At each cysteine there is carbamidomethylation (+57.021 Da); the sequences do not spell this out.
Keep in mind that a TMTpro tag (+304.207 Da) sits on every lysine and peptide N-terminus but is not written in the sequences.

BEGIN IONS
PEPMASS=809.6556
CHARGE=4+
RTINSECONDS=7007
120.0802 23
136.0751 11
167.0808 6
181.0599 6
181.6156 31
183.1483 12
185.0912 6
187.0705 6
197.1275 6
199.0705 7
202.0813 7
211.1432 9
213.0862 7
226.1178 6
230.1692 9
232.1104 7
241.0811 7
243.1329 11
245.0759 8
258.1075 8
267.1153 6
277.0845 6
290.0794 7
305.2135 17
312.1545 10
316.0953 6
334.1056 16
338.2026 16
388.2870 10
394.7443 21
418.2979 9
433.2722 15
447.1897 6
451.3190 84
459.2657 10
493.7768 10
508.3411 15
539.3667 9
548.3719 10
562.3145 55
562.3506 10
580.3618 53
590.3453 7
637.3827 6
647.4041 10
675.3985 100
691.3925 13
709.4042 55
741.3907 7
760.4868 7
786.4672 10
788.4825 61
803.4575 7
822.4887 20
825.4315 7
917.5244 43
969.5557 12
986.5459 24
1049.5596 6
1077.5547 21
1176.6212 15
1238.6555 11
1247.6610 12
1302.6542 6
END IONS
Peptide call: QELIECVANSDEQLGEM(ox)FLEEK
Reliability: almost certain
Other candidates: none close
PTMs: oxidation on M17 | Protein: Elongation factor G, mitochondrial (GFM1, Q96RP9) | Neutral mass: 3234.593 Da
Ion assignments:
- imm. F, 120.0802
- int. GE, 187.0705
- int. NS, 202.0813
- int. EL, 243.1329
- int. DE, 245.0759
- int. EQ, 258.1075
- int. EM(ox), 277.0845
- int. EC, 290.0794
- whole tag, 305.2135
- int. GEM(ox)-H2O, 316.0953
- int. GEM(ox), 334.1056
- b1, 433.2722
- int. LGEM(ox), 447.1897
- y1, 451.3190
- b2, 562.3145
- y2-H2O, 562.3506
- y2, 580.3618
- a3, 647.4041
- b3, 675.3985
- y3-H2O, 691.3925
- y3, 709.4042
- a4, 760.4868
- b4, 788.4825
- y4, 822.4887
- b5, 917.5244
- y5, 969.5557
- a6, 1049.5596
- b6, 1077.5547
- b7, 1176.6212
- y8-CH4SO, 1238.6555
- b8, 1247.6610
- y8, 1302.6542

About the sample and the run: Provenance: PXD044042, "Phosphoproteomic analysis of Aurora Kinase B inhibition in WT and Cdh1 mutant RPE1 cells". The specimen is from Homo sapiens. Sample details: strain: RPE1; material: cells; tmt mix: wild type and Cdh1 mutant, barasertib and untreated. The enzyme used for digestion was trypsin. Instrument: Orbitrap Eclipse; fragmentation: HCD.